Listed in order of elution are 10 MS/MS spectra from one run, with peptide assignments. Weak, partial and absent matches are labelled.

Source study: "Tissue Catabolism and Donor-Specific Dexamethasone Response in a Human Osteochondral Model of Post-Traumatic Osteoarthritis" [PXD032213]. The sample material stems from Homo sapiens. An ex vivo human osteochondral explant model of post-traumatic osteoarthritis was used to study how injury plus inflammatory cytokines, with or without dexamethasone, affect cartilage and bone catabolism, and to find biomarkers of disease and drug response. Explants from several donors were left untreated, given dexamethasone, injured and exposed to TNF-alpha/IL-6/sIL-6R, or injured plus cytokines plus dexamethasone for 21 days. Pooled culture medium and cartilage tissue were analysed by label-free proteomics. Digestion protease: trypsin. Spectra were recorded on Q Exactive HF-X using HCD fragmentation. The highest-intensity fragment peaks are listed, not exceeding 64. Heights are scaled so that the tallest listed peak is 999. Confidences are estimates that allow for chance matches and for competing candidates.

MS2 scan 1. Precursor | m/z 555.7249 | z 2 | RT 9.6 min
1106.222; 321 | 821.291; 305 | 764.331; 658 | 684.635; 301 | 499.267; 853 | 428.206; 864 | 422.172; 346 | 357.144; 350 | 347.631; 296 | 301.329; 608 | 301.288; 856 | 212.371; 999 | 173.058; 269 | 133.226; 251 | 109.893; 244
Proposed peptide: GDSSGEGVC[Carbamidomethyl]DK (high)
Formula: C41H67N13O21S; Share of listed intensity explained: 17%; Stretches of unproven order: G1-D2, G5-V8, C9-K11
Explained peaks: y3 422.17 | y7 764.33 | b2 173.06

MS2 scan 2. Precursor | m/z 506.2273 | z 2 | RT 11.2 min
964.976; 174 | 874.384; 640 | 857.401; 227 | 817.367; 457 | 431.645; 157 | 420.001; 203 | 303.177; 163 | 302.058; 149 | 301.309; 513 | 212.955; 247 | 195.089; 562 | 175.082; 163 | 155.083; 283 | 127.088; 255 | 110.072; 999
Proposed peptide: HGPQC[Carbamidomethyl]EQR (high)
Formula: C39H62N16O14S; Share of listed intensity explained: 65%; Stretches of unproven order: P3-E6, Q7-R8
Explained peaks: y2 303.18 | y6 817.37 | y7 874.38 | b2 195.09 | int. GP-CO 127.09 | int. GP 155.08 | Imm-H 110.07

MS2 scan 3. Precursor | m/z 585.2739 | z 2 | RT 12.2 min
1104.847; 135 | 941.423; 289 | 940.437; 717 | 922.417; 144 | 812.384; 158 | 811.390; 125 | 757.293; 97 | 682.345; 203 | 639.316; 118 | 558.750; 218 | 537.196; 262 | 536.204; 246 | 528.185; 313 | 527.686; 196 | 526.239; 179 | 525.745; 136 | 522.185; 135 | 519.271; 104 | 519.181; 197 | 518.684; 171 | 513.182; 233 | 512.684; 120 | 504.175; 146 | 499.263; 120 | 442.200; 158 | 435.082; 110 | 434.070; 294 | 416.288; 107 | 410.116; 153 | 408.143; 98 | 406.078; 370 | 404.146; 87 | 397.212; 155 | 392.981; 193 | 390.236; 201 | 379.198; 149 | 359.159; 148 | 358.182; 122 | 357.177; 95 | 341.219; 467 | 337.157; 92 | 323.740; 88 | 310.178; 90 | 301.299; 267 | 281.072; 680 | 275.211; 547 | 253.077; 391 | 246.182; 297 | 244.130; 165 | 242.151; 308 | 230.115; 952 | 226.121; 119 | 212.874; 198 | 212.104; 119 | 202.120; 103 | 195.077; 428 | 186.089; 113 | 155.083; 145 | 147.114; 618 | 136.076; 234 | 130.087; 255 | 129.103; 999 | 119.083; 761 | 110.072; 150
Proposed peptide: TQEEYEDKK (very high)
Formula: C49H76N12O21; Share of listed intensity explained: 37%; Stretches of unproven order: T1-Q2, Y5-E6
Explained peaks: y1 147.11 | y2 275.21 | y3 390.24 | y5 682.35 | y6 811.39 | y7 940.44 | b2 230.12 | b3 359.16 | y1-H2O 129.10 | y1-NH3 130.09 | y7-H2O 922.42 | y8-H2O^2 525.75 | y8-NH3^2 526.24 | b2-H2O 212.10 | a2 202.12 | int. YED 408.14 | Imm-Y 136.08

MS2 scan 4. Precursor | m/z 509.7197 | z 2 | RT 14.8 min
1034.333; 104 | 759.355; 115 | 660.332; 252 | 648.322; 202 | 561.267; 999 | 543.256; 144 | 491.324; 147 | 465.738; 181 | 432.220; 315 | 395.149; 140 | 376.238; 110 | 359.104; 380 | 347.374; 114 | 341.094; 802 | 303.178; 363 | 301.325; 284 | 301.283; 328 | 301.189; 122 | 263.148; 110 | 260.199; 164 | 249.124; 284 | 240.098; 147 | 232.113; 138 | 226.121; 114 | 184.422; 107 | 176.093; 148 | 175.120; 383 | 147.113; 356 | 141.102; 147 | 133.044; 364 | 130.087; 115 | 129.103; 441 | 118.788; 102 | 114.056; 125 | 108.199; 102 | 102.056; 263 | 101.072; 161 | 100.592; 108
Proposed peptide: [Gln->pyro-Glu]-QSC[Carbamidomethyl]VEEQR (very high)
Formula: C39H63N13O17S; Share of listed intensity explained: 49%; Stretches of unproven order: Q1-C3
Explained peaks: y1 175.12 | y2 303.18 | y3 432.22 | y4 561.27 | y5 660.33 | b3 359.10 | y4-H2O 543.26 | b3-H2O 341.09 | Imm-Q 101.07 | Imm-E 102.06 | Imm-C(cam) 133.04

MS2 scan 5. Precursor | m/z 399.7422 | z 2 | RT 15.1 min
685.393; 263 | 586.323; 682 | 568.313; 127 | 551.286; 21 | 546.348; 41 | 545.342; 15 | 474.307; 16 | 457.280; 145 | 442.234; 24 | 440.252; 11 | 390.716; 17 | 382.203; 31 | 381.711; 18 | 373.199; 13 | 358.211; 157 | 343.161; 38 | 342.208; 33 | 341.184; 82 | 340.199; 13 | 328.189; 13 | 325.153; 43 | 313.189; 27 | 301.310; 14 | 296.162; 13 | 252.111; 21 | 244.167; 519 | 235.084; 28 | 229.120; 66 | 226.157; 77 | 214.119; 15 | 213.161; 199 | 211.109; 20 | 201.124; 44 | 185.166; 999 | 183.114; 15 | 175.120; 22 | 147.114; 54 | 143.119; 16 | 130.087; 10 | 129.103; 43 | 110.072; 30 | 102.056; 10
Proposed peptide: LVEVNPK (very high)
Formula: C36H63N9O11; Share of listed intensity explained: 91%; Stretches of unproven order: none
Explained peaks: y1 147.11 | y2 244.17 | y3 358.21 | y4 457.28 | y5 586.32 | y6 685.39 | b2 213.16 | b3 342.21 | y1-H2O 129.10 | y1-NH3 130.09 | y2-H2O 226.16 | y3-H2O 340.20 | y3-NH3 341.18 | y4-NH3 440.25 | y5-H2O 568.31 | a2 185.17 | int. VE-CO 201.12 | int. VE-H2O 211.11 | int. VN 214.12 | int. VE 229.12 | int. EVN-H2O 325.15 | int. VEV 328.19 | int. EVN 343.16 | int. VEVN 442.23 | Imm-E 102.06

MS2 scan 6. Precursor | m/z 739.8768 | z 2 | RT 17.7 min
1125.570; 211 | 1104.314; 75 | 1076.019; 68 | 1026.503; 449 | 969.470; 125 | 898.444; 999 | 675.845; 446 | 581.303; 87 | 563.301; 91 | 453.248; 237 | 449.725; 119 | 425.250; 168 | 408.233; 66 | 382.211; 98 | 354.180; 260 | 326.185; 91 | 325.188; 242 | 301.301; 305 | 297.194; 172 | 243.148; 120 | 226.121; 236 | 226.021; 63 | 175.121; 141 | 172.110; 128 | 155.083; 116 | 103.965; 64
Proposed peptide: GAPGAVGAPGPAGATGDR (high)
Formula: C61H99N21O22; Share of listed intensity explained: 75%; Stretches of unproven order: G1-A2, G4-A5, G7-A8, P9-D17
Explained peaks: y1 175.12 | y10 898.44 | y10^2 449.73 | y12 1026.50 | y13 1125.57 | y16^2 675.85 | b3 226.12 | b5 354.18 | b6 453.25 | b8 581.30 | a5 326.19 | a6 425.25 | int. PG 155.08 | int. PGAV 325.19 | int. PGAVG 382.21

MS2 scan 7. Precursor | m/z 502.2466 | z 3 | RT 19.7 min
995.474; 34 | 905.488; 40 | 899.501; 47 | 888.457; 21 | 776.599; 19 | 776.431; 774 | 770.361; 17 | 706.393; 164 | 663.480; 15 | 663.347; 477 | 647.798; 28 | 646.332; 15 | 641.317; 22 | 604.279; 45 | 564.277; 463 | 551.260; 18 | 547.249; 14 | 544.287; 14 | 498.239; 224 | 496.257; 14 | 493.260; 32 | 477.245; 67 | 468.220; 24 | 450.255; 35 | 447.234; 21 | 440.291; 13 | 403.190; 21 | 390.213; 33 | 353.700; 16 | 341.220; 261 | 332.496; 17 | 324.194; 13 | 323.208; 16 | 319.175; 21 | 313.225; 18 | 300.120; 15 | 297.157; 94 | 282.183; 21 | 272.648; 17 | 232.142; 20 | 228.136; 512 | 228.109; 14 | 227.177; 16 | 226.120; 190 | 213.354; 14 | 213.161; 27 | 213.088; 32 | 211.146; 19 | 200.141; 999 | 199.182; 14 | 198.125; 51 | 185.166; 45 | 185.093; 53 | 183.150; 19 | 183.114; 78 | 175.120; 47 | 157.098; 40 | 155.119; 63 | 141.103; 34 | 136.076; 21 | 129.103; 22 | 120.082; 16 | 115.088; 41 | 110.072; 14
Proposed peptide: LPSPDPGAEGHGQSR (high)
Formula: C62H97N21O23; Share of listed intensity explained: 10%; Stretches of unproven order: L1-P2, P4-D5, P6-A8, G10-H11, Q13-S14
Explained peaks: y1 175.12 | y3 390.21 | y4 447.23 | y6 641.32 | y7 770.36 | y10 995.47 | y10^2 498.24 | y12^2 604.28 | y12^3 403.19 | y13^2 647.80 | b2 211.15 | a2 183.15 | Imm-H 110.07
Apparently also in the isolation window: NILVSSAGSR/2 at m/z 502.28, with b2 228.14 | y3 319.18 | b3 341.22 | b4 440.29 | y5 477.25 | y6 564.28 | y7 663.35 | y8 776.43

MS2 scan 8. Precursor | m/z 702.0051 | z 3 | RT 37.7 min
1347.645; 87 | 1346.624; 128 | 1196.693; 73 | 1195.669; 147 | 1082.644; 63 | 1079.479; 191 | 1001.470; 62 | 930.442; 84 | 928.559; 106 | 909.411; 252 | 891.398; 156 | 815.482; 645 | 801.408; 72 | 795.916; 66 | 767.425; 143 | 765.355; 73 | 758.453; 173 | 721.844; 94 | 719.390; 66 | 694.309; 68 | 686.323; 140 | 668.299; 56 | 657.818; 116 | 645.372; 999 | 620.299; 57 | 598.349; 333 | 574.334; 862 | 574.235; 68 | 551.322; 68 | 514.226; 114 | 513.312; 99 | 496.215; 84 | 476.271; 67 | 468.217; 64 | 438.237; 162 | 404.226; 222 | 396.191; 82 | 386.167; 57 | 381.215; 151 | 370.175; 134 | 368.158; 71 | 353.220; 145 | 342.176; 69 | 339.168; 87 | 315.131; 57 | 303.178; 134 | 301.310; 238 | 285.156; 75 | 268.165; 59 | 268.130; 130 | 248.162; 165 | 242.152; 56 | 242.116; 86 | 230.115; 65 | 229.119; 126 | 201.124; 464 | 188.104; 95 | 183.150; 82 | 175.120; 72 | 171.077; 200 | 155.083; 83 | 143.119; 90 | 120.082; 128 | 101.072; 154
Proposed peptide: DIQTGFAGPSEAESTHLDTK (high)
Formula: C89H138N24O35; Share of listed intensity explained: 18%; Stretches of unproven order: D1-I2, Q3-F6, P9-E11, S14-H16, L17-D18, T19-K20
Explained peaks: y2 248.16 | y4 476.27 | y7 801.41 | y8 930.44 | y9 1001.47 | y12^2 657.82 | y13^2 686.32 | y14^2 721.84 | b2 229.12 | b3-H2O 339.17 | a2 201.12 | Imm-Q 101.07 | Imm-F 120.08

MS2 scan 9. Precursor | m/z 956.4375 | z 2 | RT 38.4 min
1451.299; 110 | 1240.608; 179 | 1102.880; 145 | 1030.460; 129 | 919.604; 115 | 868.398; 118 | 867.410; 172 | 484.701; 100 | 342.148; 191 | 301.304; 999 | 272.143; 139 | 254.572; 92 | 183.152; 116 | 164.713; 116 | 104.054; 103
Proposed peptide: [Gln->pyro-Glu]-QVMADSGPIYDQTYAGGR (low)
Explained peaks: y8 867.41 | y9 1030.46 | y11 1240.61 | b3 342.15 | y3-NH3 272.14 | Imm-M 104.05

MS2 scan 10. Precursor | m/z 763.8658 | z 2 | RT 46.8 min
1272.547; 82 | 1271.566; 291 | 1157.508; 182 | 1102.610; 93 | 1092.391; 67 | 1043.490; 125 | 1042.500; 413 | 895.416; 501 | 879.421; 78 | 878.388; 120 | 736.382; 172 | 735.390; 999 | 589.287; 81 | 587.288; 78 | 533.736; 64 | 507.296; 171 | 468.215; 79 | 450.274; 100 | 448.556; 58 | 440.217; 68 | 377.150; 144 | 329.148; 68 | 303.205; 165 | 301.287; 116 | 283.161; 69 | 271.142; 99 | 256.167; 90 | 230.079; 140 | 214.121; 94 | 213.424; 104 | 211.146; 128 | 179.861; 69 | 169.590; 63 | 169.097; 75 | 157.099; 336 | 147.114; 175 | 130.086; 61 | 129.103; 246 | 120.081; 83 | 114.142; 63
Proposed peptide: VGVNDFC[Carbamidomethyl]PMGFGVK (very high)
Formula: C68H103N17O19S2; Share of listed intensity explained: 77%; Stretches of unproven order: V1-G2, N4-D5, P8-M9, G12-V13
Explained peaks: y1 147.11 | y3 303.21 | y4 450.27 | y5 507.30 | y7 735.39 | y8 895.42 | y9 1042.50 | y11 1271.57 | b2 157.10 | b3 256.17 | y1-NH3 130.09 | y8-NH3 878.39 | b5-NH3 468.22 | a2 129.10 | int. VN 214.12 | int. ND 230.08 | int. GVN 271.14 | int. VND 329.15 | int. NDF 377.15 | int. PMGFGV 589.29 | Imm-F 120.08 | y7 M+1 736.38 | y9 M+1 1043.49